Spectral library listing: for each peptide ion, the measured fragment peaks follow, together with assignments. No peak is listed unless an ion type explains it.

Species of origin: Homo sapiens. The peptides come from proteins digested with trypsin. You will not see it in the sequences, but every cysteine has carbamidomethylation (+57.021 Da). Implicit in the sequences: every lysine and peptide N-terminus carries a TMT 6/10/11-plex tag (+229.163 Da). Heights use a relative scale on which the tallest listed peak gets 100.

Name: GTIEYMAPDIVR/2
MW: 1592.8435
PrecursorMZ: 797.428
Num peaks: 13
175.12 97 y1
213.09 68 int. PD
230.17 36 whole tag
257.16 17 y2-NH3
326.17 22 int. PDI
360.25 18 a2
387.27 100 y3
599.35 19 y5
630.37 38 b4
793.42 80 b5
924.47 79 b6
995.51 34 b7
1207.59 31 b9
Posterior probability: 0.99

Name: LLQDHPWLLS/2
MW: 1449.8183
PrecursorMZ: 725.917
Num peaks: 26
110.07 38 immonium H
159.09 6 immonium W
199.18 1 int. LL-CO
227.18 2 int. LL
230.17 11 whole tag
235.12 4 int. HP
256.14 38 int. PW-CO
272.18 3 int. WL-CO
284.14 51 int. PW
300.17 3 int. WL
315.26 4 a1
343.25 15 b1
397.22 23 int. PWL
418.74 20 b5++
428.34 2 a2
456.34 13 b2
467.27 4 b6++
534.29 1 int. HPWL
556.40 1 a3
560.31 5 b7++
584.40 12 b3
616.85 4 b8++
699.42 100 b4
808.49 19 a5
818.47 7 b5-H2O
836.48 49 b5
Posterior probability: 0.99

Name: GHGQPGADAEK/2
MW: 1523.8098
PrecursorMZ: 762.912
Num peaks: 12
230.17 98 whole tag
287.19 14 b1
376.27 47 y1
396.26 15 a2
424.25 21 b2
481.27 38 b3
576.36 61 y3
581.33 56 a4
609.33 75 b4
691.38 13 y4
916.50 100 y7
949.47 22 b8
Posterior probability: 0.99

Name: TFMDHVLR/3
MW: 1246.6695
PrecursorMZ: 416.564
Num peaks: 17
104.05 12 immonium M
110.07 100 immonium H
120.08 19 immonium F
158.09 3 y1-NH3
175.12 29 y1
230.17 25 whole tag
253.09 4 int. DH
271.18 6 y2-NH3
288.20 22 y2
303.22 3 a1
331.22 24 b1
387.27 23 y3
450.29 7 a2
478.29 24 b2
524.33 16 y4
609.33 6 b3
724.35 28 b4
Posterior probability: 0.99

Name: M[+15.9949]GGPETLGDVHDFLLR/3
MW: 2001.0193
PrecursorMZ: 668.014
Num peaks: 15
110.07 100 immonium H
120.08 40 immonium F
175.12 56 y1
230.17 78 whole tag
253.09 40 int. HD
427.25 41 b3-CH4SO
434.22 11 b2
491.25 65 b3
513.24 12 int. HDFL
548.36 86 y4
653.35 46 b5-CH4SO
663.38 66 y5
800.45 21 y6
899.51 18 y7
1071.55 18 y9
Posterior probability: 0.99

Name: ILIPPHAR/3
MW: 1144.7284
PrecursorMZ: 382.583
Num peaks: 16
110.07 17 immonium H
175.12 30 y1
230.17 28 whole tag
235.12 25 int. PH
246.16 5 y2
315.26 28 a1
343.25 82 b1
366.19 11 y3-NH3
428.34 14 a2
456.34 100 b2
462.26 3 y4-H2O
463.24 6 y4-NH3
480.27 55 y4
541.43 5 a3
569.42 28 b3
577.32 18 y5
Posterior probability: 0.99